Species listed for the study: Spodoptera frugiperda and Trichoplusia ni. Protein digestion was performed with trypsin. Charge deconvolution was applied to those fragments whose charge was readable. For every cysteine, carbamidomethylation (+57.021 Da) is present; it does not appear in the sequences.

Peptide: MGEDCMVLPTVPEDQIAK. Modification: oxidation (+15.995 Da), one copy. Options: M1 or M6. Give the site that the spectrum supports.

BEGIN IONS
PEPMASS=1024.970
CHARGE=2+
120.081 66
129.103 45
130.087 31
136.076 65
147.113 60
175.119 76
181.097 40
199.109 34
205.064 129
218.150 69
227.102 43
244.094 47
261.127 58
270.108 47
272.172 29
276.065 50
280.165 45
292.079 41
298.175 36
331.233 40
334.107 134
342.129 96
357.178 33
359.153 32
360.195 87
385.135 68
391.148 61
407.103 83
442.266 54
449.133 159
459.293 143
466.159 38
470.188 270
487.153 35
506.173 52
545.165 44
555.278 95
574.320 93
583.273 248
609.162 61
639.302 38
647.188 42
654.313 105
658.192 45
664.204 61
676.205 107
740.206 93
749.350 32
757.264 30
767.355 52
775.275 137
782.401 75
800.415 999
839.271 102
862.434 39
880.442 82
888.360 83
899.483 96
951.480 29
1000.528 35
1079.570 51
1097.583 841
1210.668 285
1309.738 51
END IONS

Modification at M1 explains b2 at 205.064, b3 at 334.107 and b4 at 449.133; modification at M6 does not. Result: site M1, M[+15.9949]GEDCMVLPTVPEDQIAK.

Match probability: 99%
Matched peaks:
800.415: y7
1097.583: y10
1210.668: y11
470.188: internal PEDQ
583.273: internal PEDQI
449.133: b4
459.293: y4
775.275: b7-CH4SO
334.107: b3
205.064: b2
676.205: b6-CH4SO
654.313: internal PEDQIA
839.271: b7
899.483: y8
342.129: internal PED
574.320: y5
740.206: b6
407.103: internal DCM
888.360: b8-CH4SO
782.401: y7-H2O
218.150: y2
385.135: b4-CH4SO
609.162: b5
391.148: internal CMV
147.113: y1
442.266: y4-NH3
506.173: internal DCMV
1079.570: y10-H2O
1309.738: y12
276.065: internal DC
244.094: internal DQ
270.108: b3-CH4SO
280.165: internal PTV-H2O
129.103: y1-H2O
545.165: b5-CH4SO
227.102: internal PE
292.079: internal CM
181.097: internal PT-H2O
331.233: y3
639.302: internal PTVPED
298.175: internal PTV
1000.528: y9
199.109: internal PT
357.178: internal DQI
130.087: y1-NH3